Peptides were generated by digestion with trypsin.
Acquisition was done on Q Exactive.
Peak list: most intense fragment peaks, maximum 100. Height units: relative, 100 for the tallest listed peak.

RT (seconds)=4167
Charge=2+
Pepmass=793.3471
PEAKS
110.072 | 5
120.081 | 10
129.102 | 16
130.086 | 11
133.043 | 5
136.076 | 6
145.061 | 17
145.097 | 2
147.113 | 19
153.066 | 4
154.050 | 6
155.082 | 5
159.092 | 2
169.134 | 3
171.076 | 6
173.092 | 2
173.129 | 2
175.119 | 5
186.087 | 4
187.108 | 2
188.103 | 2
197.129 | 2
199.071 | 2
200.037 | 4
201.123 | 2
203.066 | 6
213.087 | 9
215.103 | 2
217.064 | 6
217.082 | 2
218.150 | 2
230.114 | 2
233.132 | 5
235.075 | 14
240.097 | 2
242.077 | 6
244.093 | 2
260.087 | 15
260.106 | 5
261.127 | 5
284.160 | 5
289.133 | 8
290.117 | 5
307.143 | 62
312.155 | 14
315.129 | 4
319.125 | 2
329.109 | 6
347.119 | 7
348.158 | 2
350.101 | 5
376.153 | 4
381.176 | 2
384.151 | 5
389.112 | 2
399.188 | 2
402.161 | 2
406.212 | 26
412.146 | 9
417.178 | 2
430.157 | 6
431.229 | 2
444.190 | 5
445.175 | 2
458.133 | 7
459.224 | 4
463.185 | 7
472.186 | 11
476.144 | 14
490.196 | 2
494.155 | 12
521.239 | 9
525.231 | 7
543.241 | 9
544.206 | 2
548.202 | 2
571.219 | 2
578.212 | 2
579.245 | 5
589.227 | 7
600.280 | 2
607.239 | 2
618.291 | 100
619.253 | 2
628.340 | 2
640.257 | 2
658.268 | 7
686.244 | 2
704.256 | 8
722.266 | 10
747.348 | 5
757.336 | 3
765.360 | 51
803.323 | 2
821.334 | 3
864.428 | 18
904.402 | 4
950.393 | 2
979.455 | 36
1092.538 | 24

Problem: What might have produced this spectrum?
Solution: SGDSM[Oxidation]LDVFPDVC[Carbamidomethyl]K
Chance of being right: 99%
Other contenders: none in contention

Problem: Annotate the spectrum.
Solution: 147.113 [y1] | 307.143 [y2] | 406.212 [y3] | 521.239 [y4] | 618.291 [y5] | 765.360 [y6] | 864.428 [y7] | 979.455 [y8] | 1092.538 [y9] | 145.061 [b2] | 260.087 [b3] | 347.119 [b4] | 494.155 [b5] | 607.239 [b6] | 722.266 [b7] | 821.334 [b8] | 129.102 [y1-H2O] | 130.086 [y1-NH3] | 289.133 [y2-H2O] | 290.117 [y2-NH3] | 600.280 [y5-H2O] | 747.348 [y6-H2O] | 242.077 [b3-H2O] | 329.109 [b4-H2O] | 430.157 [b5-CH4SO] | 476.144 [b5-H2O] | 543.241 [b6-CH4SO] | 589.227 [b6-H2O] | 658.268 [b7-CH4SO] | 704.256 [b7-H2O] | 757.336 [b8-CH4SO] | 803.323 [b8-H2O] | 904.402 [b9-CH4SO] | 950.393 [b9-H2O] | 319.125 [a4] | 579.245 [a6] | 187.108 [DV-CO internal] | 203.066 [DS internal] | 213.087 [PD internal] | 215.103 [DV internal] | 217.064 [SM[Oxidation]-H2O internal] | 233.132 [M[Oxidation]L-CO internal] | 235.075 [SM[Oxidation] internal] | 260.106 [VC[Carbamidomethyl] internal] | 261.127 [M[Oxidation]L internal] | 312.155 [PDV internal] | 348.158 [SM[Oxidation]L internal] | 350.101 [DSM[Oxidation] internal] | 376.153 [M[Oxidation]LD internal] | 459.224 [DVFP internal] | 463.185 [DSM[Oxidation]L internal] | 472.186 [PDVC[Carbamidomethyl] internal] | 120.081 [Imm-F] | 133.043 [Imm-C(cam)]

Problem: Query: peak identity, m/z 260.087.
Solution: m/z 260.087, ion b3, the first 3 residues (SGD), charge 1+.